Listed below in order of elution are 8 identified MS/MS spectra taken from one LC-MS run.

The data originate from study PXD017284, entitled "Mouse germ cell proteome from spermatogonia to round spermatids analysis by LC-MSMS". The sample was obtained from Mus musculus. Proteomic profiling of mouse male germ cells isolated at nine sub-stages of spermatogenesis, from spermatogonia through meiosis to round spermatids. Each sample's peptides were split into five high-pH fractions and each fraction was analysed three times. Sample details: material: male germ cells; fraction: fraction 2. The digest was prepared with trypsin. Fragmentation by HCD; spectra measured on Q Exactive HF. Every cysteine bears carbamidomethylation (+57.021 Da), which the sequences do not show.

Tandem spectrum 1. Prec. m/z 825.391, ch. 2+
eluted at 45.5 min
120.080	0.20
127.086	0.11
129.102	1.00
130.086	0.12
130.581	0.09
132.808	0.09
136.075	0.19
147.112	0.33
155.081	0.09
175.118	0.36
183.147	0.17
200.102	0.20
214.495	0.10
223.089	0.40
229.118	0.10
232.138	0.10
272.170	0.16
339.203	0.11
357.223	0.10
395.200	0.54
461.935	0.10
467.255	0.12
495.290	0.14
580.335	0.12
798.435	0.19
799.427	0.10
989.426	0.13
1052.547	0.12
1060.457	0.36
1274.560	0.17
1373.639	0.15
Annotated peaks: imm. F = 120.080; imm. Y = 136.075; y1 = 175.118; y2 = 232.138; b3-H2O = 357.223; y3 = 395.200; y8 = 989.426; y9 = 1060.457; y11 = 1274.560; y12 = 1373.639
Shortlist: {"KFVDVAQSTYDYGR picked at isotope +1": 0.90}
Modifications: none; Residues the ladder does not order: K1-F2, D4-V5, Q7-D11

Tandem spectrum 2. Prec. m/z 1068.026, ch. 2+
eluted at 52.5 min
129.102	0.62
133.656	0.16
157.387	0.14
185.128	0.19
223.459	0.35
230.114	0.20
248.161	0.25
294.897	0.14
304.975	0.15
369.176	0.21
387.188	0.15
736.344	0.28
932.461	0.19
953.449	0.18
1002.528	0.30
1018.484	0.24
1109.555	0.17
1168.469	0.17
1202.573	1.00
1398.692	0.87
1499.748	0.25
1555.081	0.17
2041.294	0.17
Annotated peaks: y1-H2O = 129.102; y2 = 248.161; b3-H2O = 369.176; b3 = 387.188; b6 = 736.344; b8 = 932.461; y8 = 1018.484; y10 = 1202.573; y12 = 1398.692; y13 = 1499.748
Shortlist: {"KEETFTPVPSPHYMEITK picked at isotope +1": 0.90}
Modifications: none; Residues the ladder does not order: K1-E3, T4-F5, P7-V8, P9-S10, P11-I16, T17-K18

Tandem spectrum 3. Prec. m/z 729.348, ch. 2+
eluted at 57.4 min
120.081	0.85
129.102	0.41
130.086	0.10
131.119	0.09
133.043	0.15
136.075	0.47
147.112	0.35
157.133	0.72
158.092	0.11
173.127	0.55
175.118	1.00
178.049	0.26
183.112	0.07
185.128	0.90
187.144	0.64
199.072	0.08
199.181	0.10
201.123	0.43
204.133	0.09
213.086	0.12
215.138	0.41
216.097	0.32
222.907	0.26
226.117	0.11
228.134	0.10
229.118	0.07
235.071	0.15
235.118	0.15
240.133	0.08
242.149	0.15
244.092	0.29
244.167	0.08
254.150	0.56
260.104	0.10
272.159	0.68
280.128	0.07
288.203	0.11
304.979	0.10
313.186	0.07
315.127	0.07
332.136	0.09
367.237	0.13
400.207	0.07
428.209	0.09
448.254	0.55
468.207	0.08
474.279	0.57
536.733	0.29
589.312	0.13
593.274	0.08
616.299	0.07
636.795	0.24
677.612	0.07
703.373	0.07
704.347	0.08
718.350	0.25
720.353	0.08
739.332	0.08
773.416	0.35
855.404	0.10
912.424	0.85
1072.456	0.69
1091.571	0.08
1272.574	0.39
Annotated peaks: imm. C(cam) = 133.043; a2 = 157.133; y1-NH3 = 158.092; int LS-CO = 173.127; y1 = 175.118; int LS-H2O = 183.112; b2 = 185.128; int LS = 201.123; a3 = 244.167; b3-H2O = 254.150; b3 = 272.159; y2 = 288.203; b4-H2O = 367.237; y6²⁺ = 428.209; y3 = 474.279; y8²⁺ = 536.733; y4 = 589.312; y9²⁺ = 593.274; y10²⁺ = 636.795; y5 = 718.350; y6 = 855.404; y7 = 912.424; y8 = 1072.456; y10 = 1272.574
Shortlist: {"ALSLCGHEDWIR picked at isotope +1": 0.99}
Modifications: only the fixed ones; Residues the ladder does not order: A1-L2

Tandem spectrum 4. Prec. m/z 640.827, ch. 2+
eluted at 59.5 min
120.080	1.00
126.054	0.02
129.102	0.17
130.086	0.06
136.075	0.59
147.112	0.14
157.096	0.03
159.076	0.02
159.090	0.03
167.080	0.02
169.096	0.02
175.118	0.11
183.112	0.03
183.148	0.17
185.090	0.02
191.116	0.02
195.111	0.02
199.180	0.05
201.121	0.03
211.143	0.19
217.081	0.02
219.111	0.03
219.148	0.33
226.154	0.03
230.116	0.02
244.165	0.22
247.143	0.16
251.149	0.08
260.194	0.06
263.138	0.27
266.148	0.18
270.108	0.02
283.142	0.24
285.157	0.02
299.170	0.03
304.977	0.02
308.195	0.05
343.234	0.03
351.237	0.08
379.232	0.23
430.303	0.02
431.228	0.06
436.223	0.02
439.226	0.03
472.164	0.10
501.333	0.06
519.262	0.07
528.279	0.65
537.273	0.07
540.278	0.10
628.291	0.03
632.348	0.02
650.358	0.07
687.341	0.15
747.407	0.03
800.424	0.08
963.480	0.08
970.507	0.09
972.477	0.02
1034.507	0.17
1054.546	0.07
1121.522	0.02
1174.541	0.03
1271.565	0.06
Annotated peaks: imm. F = 120.080; y1-H2O = 129.102; y1-NH3 = 130.086; y1 = 147.112; a2 = 219.148; b2 = 247.143; y2 = 260.194; y4 = 430.303; y5 = 501.333; y7 = 747.407; y9 = 963.480; y10 = 1034.507
Shortlist: {"VFASEMN[Deamidated]AGIIK": 0.85, "something unlisted": 0.15}
Modifications: deamidation on N7; Residues the ladder does not order: V1-F2, S4-E5, M6-N7, G9-I10

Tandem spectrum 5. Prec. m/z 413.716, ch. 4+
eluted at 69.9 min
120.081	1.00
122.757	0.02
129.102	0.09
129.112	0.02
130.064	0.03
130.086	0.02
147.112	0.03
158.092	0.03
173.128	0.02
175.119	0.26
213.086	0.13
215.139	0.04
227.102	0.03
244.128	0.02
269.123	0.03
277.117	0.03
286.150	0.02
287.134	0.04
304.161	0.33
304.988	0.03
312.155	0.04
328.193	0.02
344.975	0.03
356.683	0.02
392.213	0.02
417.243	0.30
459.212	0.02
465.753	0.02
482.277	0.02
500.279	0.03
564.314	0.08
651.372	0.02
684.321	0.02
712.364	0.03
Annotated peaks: imm. F = 120.081; imm. R = 129.112; y1-NH3 = 158.092; y1 = 175.119; int PD = 213.086; b2-NH3 = 227.102; b2 = 244.128; int FE = 277.117; y2-H2O = 286.150; y2-NH3 = 287.134; y2 = 304.161; int PDV = 312.155; b6²⁺ = 356.683; y3 = 417.243; b4-H2O = 482.277; b4 = 500.279; y4 = 564.314; b6 = 712.364
Shortlist: {"KDKQPDVFEFLER picked at isotope +1": 0.99}
Modifications: none; Residues the ladder does not order: K1-D2, K3-Q4, P5-D6, V7-E9

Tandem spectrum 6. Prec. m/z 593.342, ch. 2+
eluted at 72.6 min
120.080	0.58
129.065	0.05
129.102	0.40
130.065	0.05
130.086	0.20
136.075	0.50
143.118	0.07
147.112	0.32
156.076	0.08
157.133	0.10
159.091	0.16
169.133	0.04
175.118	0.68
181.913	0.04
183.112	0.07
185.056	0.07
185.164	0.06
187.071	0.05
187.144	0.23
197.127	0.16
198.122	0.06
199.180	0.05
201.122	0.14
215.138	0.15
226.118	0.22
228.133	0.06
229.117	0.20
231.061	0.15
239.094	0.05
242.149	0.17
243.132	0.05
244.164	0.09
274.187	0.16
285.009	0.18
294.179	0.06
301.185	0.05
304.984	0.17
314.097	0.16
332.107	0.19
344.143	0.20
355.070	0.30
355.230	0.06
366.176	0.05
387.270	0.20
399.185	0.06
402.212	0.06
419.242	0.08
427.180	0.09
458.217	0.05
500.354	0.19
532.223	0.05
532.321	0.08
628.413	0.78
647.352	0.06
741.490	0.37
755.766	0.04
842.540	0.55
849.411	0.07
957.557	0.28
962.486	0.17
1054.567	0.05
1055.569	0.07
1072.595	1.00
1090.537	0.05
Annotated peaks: y1 = 175.118; int TI-CO = 187.144; int TI-H2O = 197.127; a2 = 201.122; int TI = 215.138; b2 = 229.117; int N[Deamidated]D = 231.061; int IQ = 242.149; y2 = 274.187; int N[Deamidated]DT-H2O = 314.097; int N[Deamidated]DT = 332.107; b3 = 344.143; int IQL = 355.230; y3 = 387.270; b4-H2O = 427.180; y4 = 500.354; y5 = 628.413; y6 = 741.490; y7 = 842.540; y9-NH3 = 1055.569; y9 = 1072.595
Shortlist: {"LN[Deamidated]DTIQLLVR": 0.99}
Modifications: deamidation on N2; Residues the ladder does not order: none

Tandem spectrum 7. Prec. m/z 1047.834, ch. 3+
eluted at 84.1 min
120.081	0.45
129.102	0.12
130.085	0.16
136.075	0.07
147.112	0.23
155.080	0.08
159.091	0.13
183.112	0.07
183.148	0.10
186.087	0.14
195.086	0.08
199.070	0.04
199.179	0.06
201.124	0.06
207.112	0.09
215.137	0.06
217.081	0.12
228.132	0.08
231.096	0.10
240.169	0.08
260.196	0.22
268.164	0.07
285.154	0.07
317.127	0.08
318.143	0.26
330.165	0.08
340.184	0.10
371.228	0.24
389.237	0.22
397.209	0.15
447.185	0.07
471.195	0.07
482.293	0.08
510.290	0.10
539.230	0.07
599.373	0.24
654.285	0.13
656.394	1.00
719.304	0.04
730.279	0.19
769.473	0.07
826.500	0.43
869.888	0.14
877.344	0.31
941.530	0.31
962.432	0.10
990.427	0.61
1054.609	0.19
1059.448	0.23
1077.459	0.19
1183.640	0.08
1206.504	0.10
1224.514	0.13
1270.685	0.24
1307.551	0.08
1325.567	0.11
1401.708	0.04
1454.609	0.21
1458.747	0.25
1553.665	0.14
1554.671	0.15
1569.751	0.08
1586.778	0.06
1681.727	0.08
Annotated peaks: imm. F = 120.081; y1-H2O = 129.102; y1-NH3 = 130.085; y1 = 147.112; int GP = 155.080; int IS-H2O = 183.112; int QG = 186.087; b2 = 195.086; int ES-H2O = 199.070; int IS = 201.124; int ES = 217.081; int VQ = 228.132; int TE = 231.096; y2 = 260.196; int IGP = 268.164; int VQG = 285.154; int QGM = 317.127; int TEV = 330.165; int PIE = 340.184; y3-H2O = 371.228; y3 = 389.237; int GPIE = 397.209; b4 = 471.195; b10²⁺ = 539.230; y5 = 599.373; b12-H2O²⁺ = 654.285; y6 = 656.394; b7 = 730.279; y7 = 769.473; y8 = 826.500; b16²⁺ = 869.888; b8 = 877.344; y9 = 941.530; a9 = 962.432; b9 = 990.427; y10 = 1054.609; b10-H2O = 1059.448; b10 = 1077.459; y11 = 1183.640; b11-H2O = 1206.504; b11 = 1224.514; y12 = 1270.685; b12-H2O = 1307.551; b12 = 1325.567; y13 = 1401.708; b13 = 1454.609; y14 = 1458.747; b14 = 1553.665; b14 13C = 1554.671; y15-NH3 = 1569.751; y15 = 1586.778; b15 = 1681.727
Shortlist: {"HGFESGDFISFTEVQGMSELN[Deamidated]GIGPIEIK picked at isotope +2": 0.90}
Modifications: deamidation on N21; Residues the ladder does not order: H1-G2, F3-E4, S5-D7, P25-I26

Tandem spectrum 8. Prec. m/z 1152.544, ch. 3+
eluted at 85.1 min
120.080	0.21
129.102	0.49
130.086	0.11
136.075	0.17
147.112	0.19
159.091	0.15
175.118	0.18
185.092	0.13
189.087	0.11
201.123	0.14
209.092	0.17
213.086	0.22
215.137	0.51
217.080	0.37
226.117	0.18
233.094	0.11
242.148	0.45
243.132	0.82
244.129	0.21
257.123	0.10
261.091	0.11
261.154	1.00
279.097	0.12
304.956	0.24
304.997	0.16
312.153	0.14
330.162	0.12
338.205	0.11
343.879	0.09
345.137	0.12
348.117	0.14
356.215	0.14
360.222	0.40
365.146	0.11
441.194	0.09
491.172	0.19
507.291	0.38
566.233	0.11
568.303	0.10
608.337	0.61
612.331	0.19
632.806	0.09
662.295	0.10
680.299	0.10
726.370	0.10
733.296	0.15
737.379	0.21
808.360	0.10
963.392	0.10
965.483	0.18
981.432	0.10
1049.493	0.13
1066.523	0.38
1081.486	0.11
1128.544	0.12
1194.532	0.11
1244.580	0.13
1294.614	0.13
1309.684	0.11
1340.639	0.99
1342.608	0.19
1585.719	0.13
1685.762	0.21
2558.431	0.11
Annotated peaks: imm. F = 120.080; y1-H2O = 129.102; y1-NH3 = 130.086; imm. Y = 136.075; y1 = 147.112; imm. W = 159.091; int PD-CO = 185.092; int SE-CO = 189.087; int LS = 201.123; int PD = 213.086; a2 = 215.137; int SE = 217.080; int QP = 226.117; int MT = 233.094; int IQ = 242.148; b2 = 243.132; y2-NH3 = 244.129; int QQ = 257.123; y2 = 261.154; int DY = 279.097; int ELS-H2O = 312.153; int ELS = 330.162; b3-H2O = 338.205; int TDQ = 345.137; int SEM = 348.117; b3 = 356.215; y3 = 360.222; int PDYD = 491.172; y4 = 507.291; y5 = 608.337; b5 = 612.331; y11-NH3²⁺ = 662.295; int PDYDLE = 733.296; y6 = 737.379; y8 = 965.483; b9-NH3 = 1049.493; b9 = 1066.523; y9 = 1128.544; y11 = 1340.639
Shortlist: {"EIIQQGPNWLELSEMTDQPDYDLETFVNK picked at isotope +3": 0.85, "something unlisted": 0.15}
Modifications: none; Residues the ladder does not order: E1-I2, G6-W9, L10-Q18, P19-D20, D22-L23